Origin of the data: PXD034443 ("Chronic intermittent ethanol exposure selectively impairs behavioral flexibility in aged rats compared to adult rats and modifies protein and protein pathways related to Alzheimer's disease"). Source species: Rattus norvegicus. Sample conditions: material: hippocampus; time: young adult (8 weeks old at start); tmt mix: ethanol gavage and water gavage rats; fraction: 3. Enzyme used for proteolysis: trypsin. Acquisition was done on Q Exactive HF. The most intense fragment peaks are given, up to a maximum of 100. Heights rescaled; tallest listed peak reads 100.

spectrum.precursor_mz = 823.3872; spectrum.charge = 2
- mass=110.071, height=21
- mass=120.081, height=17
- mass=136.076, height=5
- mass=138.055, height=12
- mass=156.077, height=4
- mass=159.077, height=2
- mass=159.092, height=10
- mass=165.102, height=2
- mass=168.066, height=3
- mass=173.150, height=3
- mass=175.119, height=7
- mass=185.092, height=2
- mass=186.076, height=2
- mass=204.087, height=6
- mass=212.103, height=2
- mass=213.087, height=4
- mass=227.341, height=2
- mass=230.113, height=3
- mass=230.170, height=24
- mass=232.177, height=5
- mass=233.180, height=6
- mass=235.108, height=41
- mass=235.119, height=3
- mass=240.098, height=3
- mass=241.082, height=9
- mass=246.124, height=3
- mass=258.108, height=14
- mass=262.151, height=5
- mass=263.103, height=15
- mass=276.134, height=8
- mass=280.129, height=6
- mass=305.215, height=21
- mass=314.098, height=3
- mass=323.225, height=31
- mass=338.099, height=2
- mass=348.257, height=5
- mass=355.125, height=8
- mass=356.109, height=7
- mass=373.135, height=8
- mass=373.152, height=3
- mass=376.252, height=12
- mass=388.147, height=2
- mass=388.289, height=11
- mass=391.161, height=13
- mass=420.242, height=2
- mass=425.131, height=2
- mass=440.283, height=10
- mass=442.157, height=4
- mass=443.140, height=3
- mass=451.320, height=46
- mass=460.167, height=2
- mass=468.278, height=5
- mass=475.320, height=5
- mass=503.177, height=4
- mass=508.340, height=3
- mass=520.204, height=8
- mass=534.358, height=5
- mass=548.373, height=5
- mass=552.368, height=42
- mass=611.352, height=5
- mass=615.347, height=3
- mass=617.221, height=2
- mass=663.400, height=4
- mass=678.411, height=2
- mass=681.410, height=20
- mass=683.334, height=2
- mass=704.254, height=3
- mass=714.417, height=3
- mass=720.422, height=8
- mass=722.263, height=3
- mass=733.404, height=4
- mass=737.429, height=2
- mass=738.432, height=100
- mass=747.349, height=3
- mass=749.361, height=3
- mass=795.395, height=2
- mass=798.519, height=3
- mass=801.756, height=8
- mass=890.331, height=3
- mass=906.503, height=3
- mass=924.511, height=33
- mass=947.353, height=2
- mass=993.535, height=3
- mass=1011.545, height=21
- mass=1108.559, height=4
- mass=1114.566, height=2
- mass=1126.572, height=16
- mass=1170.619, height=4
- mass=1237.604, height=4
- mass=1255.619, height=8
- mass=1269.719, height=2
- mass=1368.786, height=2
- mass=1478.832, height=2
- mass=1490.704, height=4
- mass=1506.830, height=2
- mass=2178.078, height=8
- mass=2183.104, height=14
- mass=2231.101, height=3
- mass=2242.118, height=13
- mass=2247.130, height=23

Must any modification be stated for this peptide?
Yes. To report: a TMTpro tag on K11.

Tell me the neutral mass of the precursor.
With 1.00728 as the proton mass, (m/z − 1.00728) × 2 = 1644.760 Da.

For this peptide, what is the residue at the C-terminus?
K, lysine.

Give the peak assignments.
451.320 y1 +K[TMTpro]
552.368 y2 +T
681.410 y3 +E
738.432 y4 +G
924.511 y5 +W
1011.545 y6 +S
1126.572 y7 +D
1255.619 y8 +E
263.103 b2 +DF
391.161 b3 +Q
520.204 b4 +E
722.263 b6 +DS
534.358 y2-H2O
663.400 y3-H2O
720.422 y4-H2O
906.503 y5-H2O
993.535 y6-H2O
1108.559 y7-H2O
1237.604 y8-H2O
683.334 y9-H2O++
373.152 b3-H2O
503.177 b4-NH3
617.221 b5-H2O
704.254 b6-H2O
890.331 b7-H2O
947.353 b8-H2O
235.108 a2
230.113 int. QE-CO
240.098 int. QE-H2O
258.108 int. QE
276.134 int. FQ
355.125 int. QED-H2O
373.135 int. QED
460.167 int. QEDS
120.081 imm F
159.092 imm W
305.215 intact tag

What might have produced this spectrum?
DFQEDSWGETK[TMTpro] (prob. 99%)

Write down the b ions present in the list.
b2, b3, b4 and b6.

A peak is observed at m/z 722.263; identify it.
m/z 722.263 is due to b6, that is, the first 6 residues (DFQEDS), charge 1+.

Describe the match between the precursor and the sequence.
The m/z calculates to 823.3869, so the error is +0.4 ppm.